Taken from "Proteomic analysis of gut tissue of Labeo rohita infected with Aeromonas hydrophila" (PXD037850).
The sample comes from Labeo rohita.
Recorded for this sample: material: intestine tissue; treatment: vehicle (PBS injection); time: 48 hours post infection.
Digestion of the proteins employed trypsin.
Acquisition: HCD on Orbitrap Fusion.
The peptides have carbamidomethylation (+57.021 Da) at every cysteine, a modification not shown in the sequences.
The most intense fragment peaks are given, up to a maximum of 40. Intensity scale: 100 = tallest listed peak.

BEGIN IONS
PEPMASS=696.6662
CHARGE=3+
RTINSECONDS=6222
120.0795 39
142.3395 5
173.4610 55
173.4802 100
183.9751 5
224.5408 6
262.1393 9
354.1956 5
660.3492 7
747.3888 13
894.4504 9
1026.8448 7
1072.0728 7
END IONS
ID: VGDPVEDFSTFFSAVIDDK
ID confidence: about even, 60%
Neutral mass: 2086.977 Da
Fragment matches:
262.1393: y2
660.3492: y6
747.3888: y7
894.4504: y8
120.0795: F immonium